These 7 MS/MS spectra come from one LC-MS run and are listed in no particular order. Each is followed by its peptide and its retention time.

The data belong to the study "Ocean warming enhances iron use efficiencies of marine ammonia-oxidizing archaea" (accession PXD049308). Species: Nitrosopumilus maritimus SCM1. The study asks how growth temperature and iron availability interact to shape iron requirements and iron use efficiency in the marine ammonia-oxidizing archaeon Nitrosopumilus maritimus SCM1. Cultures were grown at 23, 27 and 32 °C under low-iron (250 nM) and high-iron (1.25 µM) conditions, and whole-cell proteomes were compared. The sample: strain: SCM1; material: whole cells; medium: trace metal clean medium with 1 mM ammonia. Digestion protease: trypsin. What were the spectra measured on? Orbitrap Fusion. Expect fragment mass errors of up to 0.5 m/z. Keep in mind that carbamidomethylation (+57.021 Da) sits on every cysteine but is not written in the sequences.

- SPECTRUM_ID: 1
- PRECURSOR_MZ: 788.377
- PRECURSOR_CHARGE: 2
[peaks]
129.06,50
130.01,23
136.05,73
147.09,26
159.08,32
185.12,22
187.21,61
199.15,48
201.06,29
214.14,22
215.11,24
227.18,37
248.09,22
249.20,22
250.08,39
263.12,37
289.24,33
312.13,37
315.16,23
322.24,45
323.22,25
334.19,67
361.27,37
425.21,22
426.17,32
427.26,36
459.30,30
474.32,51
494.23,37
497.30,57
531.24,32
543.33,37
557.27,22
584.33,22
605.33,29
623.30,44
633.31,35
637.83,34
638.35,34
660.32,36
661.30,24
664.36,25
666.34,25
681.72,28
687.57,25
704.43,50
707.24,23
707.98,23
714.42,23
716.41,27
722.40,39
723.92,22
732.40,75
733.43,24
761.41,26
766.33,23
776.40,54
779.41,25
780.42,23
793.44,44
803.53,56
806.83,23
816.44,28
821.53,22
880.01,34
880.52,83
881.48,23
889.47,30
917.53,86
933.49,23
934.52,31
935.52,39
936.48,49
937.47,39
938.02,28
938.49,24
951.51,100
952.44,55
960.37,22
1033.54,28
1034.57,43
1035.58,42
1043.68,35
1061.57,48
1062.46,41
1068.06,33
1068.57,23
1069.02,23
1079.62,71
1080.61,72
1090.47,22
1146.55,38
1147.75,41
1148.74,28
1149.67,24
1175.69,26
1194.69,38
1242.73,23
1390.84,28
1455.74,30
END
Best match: SVFYQASAVEGDFR
Reliability: 99%
Ions assigned: 951.51: y9 | 880.52: y8 | 136.05: imm(Y) | 1079.62: y10 | 334.19: b3 | 187.21: b2 | 497.30: b4 | 952.44: y9 isotope | 322.24: y2 | 623.30: y5 | 793.44: y7 | 722.40: y6 | 935.52: b9-H2O | 494.23: y4 | 159.08: a2 | 605.33: y5-H2O | 779.41: precursor-H2O++ | 933.49: y9-H2O | 881.48: y8 isotope | 1242.73: y11 | 766.33: b7-NH3
Eluted at 31.1 min

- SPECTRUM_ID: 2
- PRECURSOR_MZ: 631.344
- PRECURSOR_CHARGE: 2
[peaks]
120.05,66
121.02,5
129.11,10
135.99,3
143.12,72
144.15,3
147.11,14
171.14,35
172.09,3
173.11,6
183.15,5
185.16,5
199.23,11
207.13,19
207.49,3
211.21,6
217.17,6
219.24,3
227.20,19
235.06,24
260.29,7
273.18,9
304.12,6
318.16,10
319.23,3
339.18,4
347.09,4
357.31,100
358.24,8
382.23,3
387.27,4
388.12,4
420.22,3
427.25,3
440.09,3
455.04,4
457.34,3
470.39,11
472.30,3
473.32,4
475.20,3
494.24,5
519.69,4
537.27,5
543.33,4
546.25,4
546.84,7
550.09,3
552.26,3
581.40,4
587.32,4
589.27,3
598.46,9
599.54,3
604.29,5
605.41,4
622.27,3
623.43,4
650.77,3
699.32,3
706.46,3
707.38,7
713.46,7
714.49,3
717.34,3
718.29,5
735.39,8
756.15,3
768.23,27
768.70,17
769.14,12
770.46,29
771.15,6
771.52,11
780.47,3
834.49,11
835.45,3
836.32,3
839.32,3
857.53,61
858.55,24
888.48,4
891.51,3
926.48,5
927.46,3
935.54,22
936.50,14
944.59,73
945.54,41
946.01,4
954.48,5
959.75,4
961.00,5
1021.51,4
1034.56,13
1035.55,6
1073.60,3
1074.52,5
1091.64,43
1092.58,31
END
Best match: AVFSSGDQIPLK
Reliability: 99%
Ions assigned: 357.31: y3 | 944.59: y9 | 143.12: a2 | 120.05: imm(F) | 857.53: y8 | 1091.64: y10 | 945.54: y9 isotope | 171.14: b2 | 1092.58: y10 isotope | 770.46: y7 | 858.55: y8 isotope | 147.11: y1 | 470.39: y4 | 129.11: y1-H2O | 318.16: b3 | 598.46: y5 | 358.24: y3 isotope | 713.46: y6 | 260.29: y2 | 581.40: y5-NH3 | 888.48: b9-NH3 | 387.27: b4-H2O | 714.49: y6 isotope | 1073.60: y10-H2O | 599.54: y5 isotope
Eluted at 23.8 min

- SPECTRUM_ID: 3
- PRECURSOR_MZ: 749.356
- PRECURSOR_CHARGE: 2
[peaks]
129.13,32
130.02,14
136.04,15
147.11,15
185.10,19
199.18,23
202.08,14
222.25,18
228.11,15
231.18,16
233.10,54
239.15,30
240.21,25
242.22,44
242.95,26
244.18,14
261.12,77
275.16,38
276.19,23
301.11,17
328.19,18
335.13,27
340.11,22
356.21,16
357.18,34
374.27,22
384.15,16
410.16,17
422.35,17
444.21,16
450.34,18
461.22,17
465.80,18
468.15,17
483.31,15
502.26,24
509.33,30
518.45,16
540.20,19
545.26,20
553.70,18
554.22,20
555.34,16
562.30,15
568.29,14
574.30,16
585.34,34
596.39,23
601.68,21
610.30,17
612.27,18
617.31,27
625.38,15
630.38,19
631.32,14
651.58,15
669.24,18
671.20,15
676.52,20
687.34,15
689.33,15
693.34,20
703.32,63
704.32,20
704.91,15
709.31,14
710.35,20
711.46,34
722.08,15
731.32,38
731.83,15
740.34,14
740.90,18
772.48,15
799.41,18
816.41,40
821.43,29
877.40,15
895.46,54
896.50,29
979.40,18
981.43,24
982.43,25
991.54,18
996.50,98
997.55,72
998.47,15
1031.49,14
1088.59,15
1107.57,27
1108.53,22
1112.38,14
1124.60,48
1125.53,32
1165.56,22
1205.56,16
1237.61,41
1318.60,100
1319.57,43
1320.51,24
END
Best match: EMIQTGQNSSFGAK
Reliability: 99%
Ions assigned: 996.50: y10 | 261.12: b2 | 997.55: y10 isotope | 895.46: y9 | 233.10: a2 | 1124.60: y11 | 1237.61: y12 | 275.16: y3 | 585.34: b5-H2O | 1125.53: y11 isotope | 129.13: y1-H2O | 509.33: y5 | 821.43: y8-NH3 | 896.50: y9 isotope | 1107.57: y11-NH3 | 502.26: b4 | 596.39: y6 | 1108.53: y11-NH3 isotope | 374.27: b3 | 693.34: y7-NH3 | 710.35: y7 | 422.35: y4 | 356.21: b3-H2O | 1205.56: b11-H2O | 147.11: y1 | 877.40: y9-H2O | 740.34: precursor-H2O++
Eluted at 13.3 min

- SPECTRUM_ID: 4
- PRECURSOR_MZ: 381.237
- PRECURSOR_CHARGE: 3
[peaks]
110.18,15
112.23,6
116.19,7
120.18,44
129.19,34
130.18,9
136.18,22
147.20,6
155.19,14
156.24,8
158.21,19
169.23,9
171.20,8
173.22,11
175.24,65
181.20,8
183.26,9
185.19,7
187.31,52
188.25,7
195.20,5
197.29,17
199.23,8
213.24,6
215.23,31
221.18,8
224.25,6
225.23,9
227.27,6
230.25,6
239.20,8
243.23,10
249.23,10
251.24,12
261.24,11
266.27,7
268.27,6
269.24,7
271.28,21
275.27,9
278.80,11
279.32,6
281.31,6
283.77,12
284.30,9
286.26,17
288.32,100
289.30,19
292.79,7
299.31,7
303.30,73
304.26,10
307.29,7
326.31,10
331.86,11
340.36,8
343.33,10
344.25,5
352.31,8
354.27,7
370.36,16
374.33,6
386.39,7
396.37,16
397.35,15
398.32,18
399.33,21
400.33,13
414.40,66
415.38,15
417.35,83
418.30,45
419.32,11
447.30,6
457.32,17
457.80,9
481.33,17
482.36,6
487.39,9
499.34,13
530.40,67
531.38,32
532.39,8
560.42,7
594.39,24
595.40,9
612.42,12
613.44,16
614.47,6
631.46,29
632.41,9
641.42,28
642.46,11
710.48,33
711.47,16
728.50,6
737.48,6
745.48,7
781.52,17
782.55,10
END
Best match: KTIAPTLELR
Reliability: 99%
Ions assigned: 288.32: y2 | 417.35: y3 | 530.40: y4 | 414.40: b4 | 175.24: y1 | 531.38: y4 isotope | 631.46: y5 | 271.28: y2-NH3 | 399.33: y3-H2O | 158.21: y1-NH3 | 396.37: b4-H2O | 415.38: b4 isotope | 612.42: b6 | 326.31: b3-NH3 | 343.33: b3 | 632.41: y5 isotope | 386.39: a4 | 213.24: b2-NH3 | 728.50: y6 | 230.25: b2
Eluted at 18.0 min

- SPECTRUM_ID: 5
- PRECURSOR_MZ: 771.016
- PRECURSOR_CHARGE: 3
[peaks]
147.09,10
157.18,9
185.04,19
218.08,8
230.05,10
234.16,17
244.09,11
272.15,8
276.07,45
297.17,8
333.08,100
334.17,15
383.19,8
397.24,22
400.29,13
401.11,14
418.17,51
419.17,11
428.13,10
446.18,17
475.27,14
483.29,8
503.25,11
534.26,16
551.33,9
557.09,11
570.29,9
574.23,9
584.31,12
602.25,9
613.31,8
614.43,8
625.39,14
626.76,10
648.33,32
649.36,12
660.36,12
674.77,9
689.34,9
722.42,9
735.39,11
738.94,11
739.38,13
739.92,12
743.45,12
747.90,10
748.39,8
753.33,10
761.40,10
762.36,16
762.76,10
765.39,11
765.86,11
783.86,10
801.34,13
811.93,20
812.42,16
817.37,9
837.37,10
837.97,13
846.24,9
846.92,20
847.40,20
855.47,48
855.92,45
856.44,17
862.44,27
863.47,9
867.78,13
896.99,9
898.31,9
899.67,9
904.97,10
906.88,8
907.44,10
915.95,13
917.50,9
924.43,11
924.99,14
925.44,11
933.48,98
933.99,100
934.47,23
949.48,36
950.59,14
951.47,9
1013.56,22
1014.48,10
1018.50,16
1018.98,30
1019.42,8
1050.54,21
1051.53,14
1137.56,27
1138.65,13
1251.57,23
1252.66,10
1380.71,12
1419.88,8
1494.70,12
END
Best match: CDGIGVSGANENSTSTLNHYSK
Reliability: 99%
Ions assigned: 333.08: b3 | 933.48: y18++ | 418.17: y11+++ or a4 | 855.47: y16++ | 276.07: b2 | 949.48: y8 | 648.33: y5 | 1018.98: y20++ | 862.44: y7 | 1137.56: y10 | 1251.57: y11 | 397.24: y3 | 1050.54: y9 | 811.93: y15++ | 234.16: y2 | 446.18: b4 | 534.26: y4 | 475.27: y8++ or a5 | 1051.53: y9 isotope | 950.59: y8 isotope | 1138.65: y10 isotope | 1380.71: y12 | 1494.70: y13 | 649.36: y5 isotope | 503.25: b5 | 904.97: y17++ | 147.09: y1 | 1252.66: y11 isotope | 626.76: y11++ | 747.90: y13++ | 783.86: y14++ | 428.13: b4-H2O | 761.40: y6 | 574.23: a6 | 689.34: b7 | 863.47: y7 isotope | 602.25: b6 | 817.37: b9
Eluted at 14.1 min

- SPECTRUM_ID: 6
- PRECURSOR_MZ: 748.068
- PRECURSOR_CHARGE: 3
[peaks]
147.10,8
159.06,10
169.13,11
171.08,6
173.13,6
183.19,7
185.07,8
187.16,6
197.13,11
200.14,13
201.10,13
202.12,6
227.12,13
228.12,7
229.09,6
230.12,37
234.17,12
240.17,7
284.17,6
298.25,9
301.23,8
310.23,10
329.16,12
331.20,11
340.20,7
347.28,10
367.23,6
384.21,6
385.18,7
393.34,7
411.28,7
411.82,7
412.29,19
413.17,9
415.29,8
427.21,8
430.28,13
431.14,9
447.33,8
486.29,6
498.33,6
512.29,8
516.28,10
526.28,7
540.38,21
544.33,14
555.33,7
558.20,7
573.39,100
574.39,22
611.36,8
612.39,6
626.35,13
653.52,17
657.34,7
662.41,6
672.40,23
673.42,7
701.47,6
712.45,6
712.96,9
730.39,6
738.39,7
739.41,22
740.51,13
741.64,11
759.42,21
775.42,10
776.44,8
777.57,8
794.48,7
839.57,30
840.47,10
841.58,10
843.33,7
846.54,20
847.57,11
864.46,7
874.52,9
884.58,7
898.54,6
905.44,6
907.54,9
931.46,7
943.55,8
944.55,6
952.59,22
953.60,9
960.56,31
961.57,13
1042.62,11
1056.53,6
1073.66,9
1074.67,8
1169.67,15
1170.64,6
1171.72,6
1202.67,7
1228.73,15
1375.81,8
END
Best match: TGAVTPVLTAEELNSSVPELSK
Reliability: 99%
Ions assigned: 573.39: y5 | 230.12: b3 | 960.56: y9 | 672.40: y6 | 574.39: y5 isotope | 739.41: b8 | 759.42: y7 | 846.54: y8 | 1169.67: b12 | 961.57: y9 isotope | 626.35: b7 | 740.51: b8 isotope | 430.28: b5 | 329.16: b4 | 234.17: y2 | 1042.62: y20++ | 847.57: y8 isotope | 159.06: b2 | 347.28: y3 | 1073.66: y10 | 301.23: a4 | 147.10: y1 | 1074.67: y10 isotope | 673.42: y6 isotope | 657.34: y12-H2O++ | 555.33: y5-H2O | 1202.67: y11 | 1170.64: b12 isotope | 1056.53: y10-NH3
Eluted at 38.1 min

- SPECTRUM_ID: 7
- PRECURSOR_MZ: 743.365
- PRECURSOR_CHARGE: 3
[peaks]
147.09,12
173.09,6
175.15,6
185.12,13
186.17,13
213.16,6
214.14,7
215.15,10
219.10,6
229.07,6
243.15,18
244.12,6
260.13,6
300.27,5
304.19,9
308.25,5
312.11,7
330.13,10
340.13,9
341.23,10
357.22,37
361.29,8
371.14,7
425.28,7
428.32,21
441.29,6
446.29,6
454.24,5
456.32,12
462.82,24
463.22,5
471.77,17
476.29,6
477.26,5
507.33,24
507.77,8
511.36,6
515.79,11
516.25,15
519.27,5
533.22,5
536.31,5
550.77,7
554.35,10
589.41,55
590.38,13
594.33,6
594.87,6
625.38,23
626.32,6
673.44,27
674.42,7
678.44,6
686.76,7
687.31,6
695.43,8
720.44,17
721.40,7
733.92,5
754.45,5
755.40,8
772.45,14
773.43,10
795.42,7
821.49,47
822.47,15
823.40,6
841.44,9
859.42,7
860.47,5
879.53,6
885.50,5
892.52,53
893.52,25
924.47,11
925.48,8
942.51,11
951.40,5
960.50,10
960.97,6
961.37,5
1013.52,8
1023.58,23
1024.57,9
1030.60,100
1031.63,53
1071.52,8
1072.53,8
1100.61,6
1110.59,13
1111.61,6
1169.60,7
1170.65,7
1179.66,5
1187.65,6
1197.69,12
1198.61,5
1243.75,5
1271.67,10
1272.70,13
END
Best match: NPQTLAFSTASSMATMPMTLK
Reliability: 99%
Ions assigned: 589.41: y5 | 892.52: y8 | 821.49: y7 | 893.52: y8 isotope | 507.33: b10-H2O++ | 1023.58: y9 | 625.38: b6 | 243.15: y2-NH3 | 720.44: y6 | 822.47: y7 isotope | 516.25: b10++ | 772.45: b7 | 590.38: y5 isotope | 1110.59: y10 | 1197.69: y11 | 147.09: y1 | 942.51: b9-H2O | 554.35: b5 | 960.50: b9 | 1024.57: y9 isotope | 340.13: b3 | 841.44: b8-H2O | 695.43: b14-H2O++ | 361.29: y3 | 1013.52: b10-H2O | 859.42: b8 | 721.40: y6 isotope | 626.32: b6 isotope | 441.29: b4 | 1187.65: b12-H2O | 1111.61: y10 isotope | 1100.61: b11-H2O | 536.31: b5-H2O | 1179.66: y11-H2O | 754.45: b7-H2O | 860.47: b8 isotope | 1198.61: y11 isotope
Eluted at 43.8 min